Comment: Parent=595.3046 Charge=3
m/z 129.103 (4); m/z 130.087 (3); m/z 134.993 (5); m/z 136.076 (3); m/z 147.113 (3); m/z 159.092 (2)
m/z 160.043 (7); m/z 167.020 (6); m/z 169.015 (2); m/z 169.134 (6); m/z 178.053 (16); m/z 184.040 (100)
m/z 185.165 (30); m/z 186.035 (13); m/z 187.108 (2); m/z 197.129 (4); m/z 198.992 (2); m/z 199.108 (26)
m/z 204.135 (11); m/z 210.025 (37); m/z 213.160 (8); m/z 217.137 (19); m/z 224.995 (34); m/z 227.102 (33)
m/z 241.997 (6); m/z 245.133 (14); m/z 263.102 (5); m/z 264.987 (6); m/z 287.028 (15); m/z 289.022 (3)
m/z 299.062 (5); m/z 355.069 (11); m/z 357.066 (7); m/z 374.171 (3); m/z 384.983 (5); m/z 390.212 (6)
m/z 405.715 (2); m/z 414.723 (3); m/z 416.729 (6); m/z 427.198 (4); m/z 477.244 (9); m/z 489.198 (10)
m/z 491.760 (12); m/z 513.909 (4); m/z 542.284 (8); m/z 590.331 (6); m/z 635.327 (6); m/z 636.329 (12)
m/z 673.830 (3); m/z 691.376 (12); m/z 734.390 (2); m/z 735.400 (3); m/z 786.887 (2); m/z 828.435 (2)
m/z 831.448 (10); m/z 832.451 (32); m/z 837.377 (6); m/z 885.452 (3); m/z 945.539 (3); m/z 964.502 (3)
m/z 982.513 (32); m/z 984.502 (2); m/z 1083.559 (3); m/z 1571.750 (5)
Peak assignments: y9 = 982.513, a2 = 185.165, y9^2+ = 491.760, y6 = 691.376, y2 = 204.135, internal PEFD = 489.198, y4 = 477.244, b2 = 213.160, y10^2+ = 542.284, y5 = 590.331, y3 = 390.212, y14 = 1571.750, y1-H2O = 129.103, y7^2+ = 414.723, y10 = 1083.559, y1 = 147.113, y9-H2O = 964.502, y1-NH3 = 130.087, y8 = 885.452, internal PEF = 374.171, y7-H2O^2+ = 405.715, imm. W = 159.092, y7 = 828.435, y2-NH3 = 187.108
Candidate: VLPEFDTPGHTLSWGK (0.99)
Formula: C83H122N20O24; Error: -1.2 ppm; Cleavages seen: 11 of 15; Species: Homo sapiens; Residues whose order the peaks leave open: V1-L2, P3-D6

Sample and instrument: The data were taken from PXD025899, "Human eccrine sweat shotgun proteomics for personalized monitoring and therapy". Sample from Homo sapiens. Sample conditions: material: eccrine sweat; clinical group: healthy. Peptides were generated by digestion with trypsin. Tandem mass spectra were obtained on Q Exactive Plus. Note that fragments of known charge are reported as if singly charged.